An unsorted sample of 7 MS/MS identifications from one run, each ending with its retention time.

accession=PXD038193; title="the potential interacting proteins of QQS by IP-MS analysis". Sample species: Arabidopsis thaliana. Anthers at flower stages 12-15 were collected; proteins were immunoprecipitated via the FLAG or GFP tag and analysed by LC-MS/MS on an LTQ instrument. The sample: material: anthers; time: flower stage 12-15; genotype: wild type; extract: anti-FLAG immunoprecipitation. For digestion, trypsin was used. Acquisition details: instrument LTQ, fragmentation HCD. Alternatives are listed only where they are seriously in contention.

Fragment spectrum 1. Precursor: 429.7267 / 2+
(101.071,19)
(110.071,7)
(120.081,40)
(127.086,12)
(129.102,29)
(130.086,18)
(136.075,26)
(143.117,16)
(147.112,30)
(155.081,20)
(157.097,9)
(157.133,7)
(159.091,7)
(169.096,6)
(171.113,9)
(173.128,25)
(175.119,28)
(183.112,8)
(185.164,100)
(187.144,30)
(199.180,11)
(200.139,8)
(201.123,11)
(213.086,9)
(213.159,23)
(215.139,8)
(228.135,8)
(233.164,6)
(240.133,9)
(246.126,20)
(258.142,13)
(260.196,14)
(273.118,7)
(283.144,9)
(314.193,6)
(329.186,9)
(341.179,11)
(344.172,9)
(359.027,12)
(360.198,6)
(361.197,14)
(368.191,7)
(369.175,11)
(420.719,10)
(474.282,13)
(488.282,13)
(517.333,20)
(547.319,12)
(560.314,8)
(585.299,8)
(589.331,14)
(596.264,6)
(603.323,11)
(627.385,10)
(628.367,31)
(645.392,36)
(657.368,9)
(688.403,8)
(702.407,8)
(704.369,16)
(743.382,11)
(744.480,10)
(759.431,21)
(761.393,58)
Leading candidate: PGTEIWR
Confidence in the match: 0.99
Assignments:
m/z 175.12: y1
m/z 361.20: y2
m/z 474.28: y3
m/z 603.32: y4
m/z 704.37: y5
m/z 761.39: y6
m/z 155.08: b2
m/z 344.17: y2-NH3
m/z 743.38: y6-H2O
m/z 127.09: a2
m/z 228.14: a3
m/z 420.72: precursor-H2O++
m/z 159.09: imm. W
Elution time: 19.3 minutes

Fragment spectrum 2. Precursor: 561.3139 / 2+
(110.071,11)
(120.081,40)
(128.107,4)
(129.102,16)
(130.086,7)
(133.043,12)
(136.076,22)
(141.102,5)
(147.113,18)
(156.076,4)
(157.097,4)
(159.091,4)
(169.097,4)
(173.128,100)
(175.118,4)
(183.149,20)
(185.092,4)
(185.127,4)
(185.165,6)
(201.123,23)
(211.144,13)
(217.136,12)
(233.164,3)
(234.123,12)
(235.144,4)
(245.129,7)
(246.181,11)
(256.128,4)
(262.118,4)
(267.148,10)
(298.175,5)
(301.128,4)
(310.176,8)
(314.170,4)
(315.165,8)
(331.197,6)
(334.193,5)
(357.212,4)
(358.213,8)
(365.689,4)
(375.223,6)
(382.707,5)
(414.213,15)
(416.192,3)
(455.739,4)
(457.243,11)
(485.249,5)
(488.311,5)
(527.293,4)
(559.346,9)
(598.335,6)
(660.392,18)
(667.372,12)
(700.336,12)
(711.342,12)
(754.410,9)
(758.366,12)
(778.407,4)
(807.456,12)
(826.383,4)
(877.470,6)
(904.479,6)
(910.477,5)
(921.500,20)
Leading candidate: SLNFTAIEVK
Confidence in the match: 0.99
Assignments:
m/z 147.11: y1
m/z 246.18: y2
m/z 375.22: y3
m/z 488.31: y4
m/z 559.35: y5
m/z 660.39: y6
m/z 807.46: y7
m/z 921.50: y8
m/z 201.12: b2
m/z 315.17: b3
m/z 129.10: y1-H2O
m/z 130.09: y1-NH3
m/z 357.21: y3-H2O
m/z 904.48: y8-NH3
m/z 173.13: a2
m/z 185.13: int(AI)
m/z 234.12: int(NF-CO)
m/z 262.12: int(NF)
m/z 314.17: int(AIE)
m/z 120.08: imm. F
Elution time: 39.9 minutes

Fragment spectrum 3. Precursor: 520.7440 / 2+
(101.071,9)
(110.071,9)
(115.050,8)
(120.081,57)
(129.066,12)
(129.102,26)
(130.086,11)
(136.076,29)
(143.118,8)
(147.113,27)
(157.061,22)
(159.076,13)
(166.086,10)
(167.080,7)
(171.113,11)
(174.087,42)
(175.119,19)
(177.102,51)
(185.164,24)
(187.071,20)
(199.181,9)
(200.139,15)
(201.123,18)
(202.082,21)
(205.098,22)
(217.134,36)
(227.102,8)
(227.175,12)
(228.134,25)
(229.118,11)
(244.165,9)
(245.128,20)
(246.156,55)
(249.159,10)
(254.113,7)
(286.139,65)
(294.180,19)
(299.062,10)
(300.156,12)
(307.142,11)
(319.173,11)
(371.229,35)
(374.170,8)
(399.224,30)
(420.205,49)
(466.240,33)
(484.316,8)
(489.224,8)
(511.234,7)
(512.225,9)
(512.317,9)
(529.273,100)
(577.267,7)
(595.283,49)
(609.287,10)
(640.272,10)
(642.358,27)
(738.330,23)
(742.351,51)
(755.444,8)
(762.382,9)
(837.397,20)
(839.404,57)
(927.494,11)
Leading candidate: NSPFEFSGR
Confidence in the match: 0.99
Assignments:
m/z 175.12: y1
m/z 319.17: y3
m/z 466.24: y4
m/z 595.28: y5
m/z 742.35: y6
m/z 839.40: y7
m/z 420.21: y7++
m/z 202.08: b2
m/z 577.27: y5-H2O
m/z 174.09: a2
m/z 512.23: precursor-NH3++
m/z 374.17: int(PFE)
m/z 120.08: imm. F
Elution time: 25.3 minutes

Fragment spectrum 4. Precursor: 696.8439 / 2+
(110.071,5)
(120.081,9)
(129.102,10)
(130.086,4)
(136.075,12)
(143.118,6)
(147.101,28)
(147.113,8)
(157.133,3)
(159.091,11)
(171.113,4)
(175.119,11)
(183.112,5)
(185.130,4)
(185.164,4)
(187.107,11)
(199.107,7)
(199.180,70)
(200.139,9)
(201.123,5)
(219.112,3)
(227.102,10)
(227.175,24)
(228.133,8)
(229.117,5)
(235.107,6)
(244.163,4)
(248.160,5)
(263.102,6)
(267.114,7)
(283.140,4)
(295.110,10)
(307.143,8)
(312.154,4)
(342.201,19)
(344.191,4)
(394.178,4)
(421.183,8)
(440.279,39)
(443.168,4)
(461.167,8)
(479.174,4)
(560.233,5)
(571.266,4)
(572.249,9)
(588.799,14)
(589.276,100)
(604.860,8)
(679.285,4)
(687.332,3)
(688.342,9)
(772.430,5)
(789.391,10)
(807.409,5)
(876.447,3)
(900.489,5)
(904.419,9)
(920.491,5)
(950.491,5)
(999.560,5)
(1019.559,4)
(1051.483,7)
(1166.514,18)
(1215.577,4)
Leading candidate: IIDFDTVPANC[+57.0215]K
Confidence in the match: 0.99
Assignments:
m/z 147.11: y1
m/z 307.14: y2
m/z 421.18: y3
m/z 589.28: y5
m/z 688.34: y6
m/z 789.39: y7
m/z 904.42: y8
m/z 1051.48: y9
m/z 1166.51: y10
m/z 227.18: b2
m/z 342.20: b3
m/z 129.10: y1-H2O
m/z 130.09: y1-NH3
m/z 572.25: y5-NH3
m/z 687.33: b6-H2O
m/z 199.18: a2
m/z 183.11: int(TV-H2O)
m/z 201.12: int(TV)
m/z 229.12: int(ID)
m/z 235.11: int(DF-CO)
m/z 263.10: int(DF)
m/z 283.14: int(PAN)
m/z 443.17: int(PANC[+57.0215])
m/z 479.17: int(DFDT)
m/z 120.08: imm. F
Elution time: 31.8 minutes

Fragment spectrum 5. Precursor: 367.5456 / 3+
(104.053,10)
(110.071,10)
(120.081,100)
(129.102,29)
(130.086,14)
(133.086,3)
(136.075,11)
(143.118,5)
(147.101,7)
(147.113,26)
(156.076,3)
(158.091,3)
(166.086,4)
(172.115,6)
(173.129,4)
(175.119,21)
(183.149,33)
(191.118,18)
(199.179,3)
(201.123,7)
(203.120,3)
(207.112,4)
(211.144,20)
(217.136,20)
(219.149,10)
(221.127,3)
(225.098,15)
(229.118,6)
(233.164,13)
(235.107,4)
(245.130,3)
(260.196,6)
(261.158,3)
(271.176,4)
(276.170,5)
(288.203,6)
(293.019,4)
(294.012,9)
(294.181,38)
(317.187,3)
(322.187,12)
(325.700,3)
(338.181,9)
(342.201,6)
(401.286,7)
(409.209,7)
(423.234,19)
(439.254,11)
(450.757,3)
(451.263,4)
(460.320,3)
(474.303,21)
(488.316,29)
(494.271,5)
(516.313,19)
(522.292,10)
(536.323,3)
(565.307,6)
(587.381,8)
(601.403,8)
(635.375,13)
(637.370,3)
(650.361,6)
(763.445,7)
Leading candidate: LSHLNITFR
Confidence in the match: 0.99
Assignments:
m/z 175.12: y1
m/z 322.19: y2
m/z 423.23: y3
m/z 536.32: y4
m/z 650.36: y5
m/z 763.45: y6
m/z 450.76: y7++
m/z 494.27: y8++
m/z 201.12: b2
m/z 338.18: b3
m/z 451.26: b4
m/z 565.31: b5
m/z 158.09: y1-NH3
m/z 173.13: a2
m/z 110.07: imm. H
m/z 120.08: imm. F
Elution time: 30.2 minutes

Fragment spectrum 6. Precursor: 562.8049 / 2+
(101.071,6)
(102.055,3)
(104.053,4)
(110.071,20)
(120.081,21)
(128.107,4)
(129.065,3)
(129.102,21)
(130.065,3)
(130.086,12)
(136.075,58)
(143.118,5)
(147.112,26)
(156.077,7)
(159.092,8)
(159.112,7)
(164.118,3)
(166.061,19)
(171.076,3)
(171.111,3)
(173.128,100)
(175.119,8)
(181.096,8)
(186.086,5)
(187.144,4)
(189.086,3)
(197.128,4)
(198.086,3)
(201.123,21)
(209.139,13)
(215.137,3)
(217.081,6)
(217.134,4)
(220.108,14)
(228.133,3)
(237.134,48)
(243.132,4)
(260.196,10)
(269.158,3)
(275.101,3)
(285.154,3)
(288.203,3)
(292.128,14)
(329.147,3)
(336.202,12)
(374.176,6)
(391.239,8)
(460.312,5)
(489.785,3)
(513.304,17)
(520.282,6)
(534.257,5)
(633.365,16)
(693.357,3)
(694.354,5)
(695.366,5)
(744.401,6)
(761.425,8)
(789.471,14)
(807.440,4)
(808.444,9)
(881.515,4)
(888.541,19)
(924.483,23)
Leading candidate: SIYQLEMIK
Confidence in the match: 0.99
Assignments:
m/z 147.11: y1
m/z 260.20: y2
m/z 391.24: y3
m/z 520.28: y4
m/z 633.37: y5
m/z 761.43: y6
m/z 924.48: y7
m/z 201.12: b2
m/z 129.10: y1-H2O
m/z 130.09: y1-NH3
m/z 744.40: y6-NH3
m/z 173.13: a2
m/z 215.14: int(LE-CO)
m/z 243.13: int(LE)
m/z 292.13: int(YQ)
m/z 374.18: int(LEM)
m/z 534.26: int(YQLE)
m/z 101.07: imm. Q
m/z 102.06: imm. E
m/z 104.05: imm. M
m/z 136.08: imm. Y
Elution time: 39.4 minutes

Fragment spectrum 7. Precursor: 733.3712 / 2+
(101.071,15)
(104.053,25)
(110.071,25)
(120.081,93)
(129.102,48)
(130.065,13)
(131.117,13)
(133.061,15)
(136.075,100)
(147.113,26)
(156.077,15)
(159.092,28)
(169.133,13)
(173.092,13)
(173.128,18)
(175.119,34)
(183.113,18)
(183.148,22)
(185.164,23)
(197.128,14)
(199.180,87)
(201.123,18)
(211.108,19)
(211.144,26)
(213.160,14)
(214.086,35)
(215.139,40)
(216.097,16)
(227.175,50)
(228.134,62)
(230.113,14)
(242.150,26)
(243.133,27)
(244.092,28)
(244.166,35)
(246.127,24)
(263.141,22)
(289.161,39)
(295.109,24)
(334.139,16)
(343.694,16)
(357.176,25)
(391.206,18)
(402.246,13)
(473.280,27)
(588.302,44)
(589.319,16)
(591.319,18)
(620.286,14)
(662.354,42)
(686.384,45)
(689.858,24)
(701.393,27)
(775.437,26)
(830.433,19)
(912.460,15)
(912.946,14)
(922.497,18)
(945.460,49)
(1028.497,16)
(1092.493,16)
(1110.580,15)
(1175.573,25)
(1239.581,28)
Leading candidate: IIFM[+15.9949]DEIDAIGGR
Confidence in the match: 0.99
Assignments:
m/z 175.12: y1
m/z 289.16: y3
m/z 402.25: y4
m/z 473.28: y5
m/z 588.30: y6
m/z 701.39: y7
m/z 830.43: y8
m/z 945.46: y9
m/z 1092.49: y10
m/z 620.29: y11++
m/z 227.18: b2
m/z 1028.50: y10-CH4SO
m/z 1175.57: y11-CH4SO
m/z 199.18: a2
m/z 228.13: int(IGG)
m/z 242.15: int(AIG)
m/z 357.18: int(DAIG)
m/z 104.05: imm. M
m/z 120.08: imm. F
Elution time: 48.0 minutes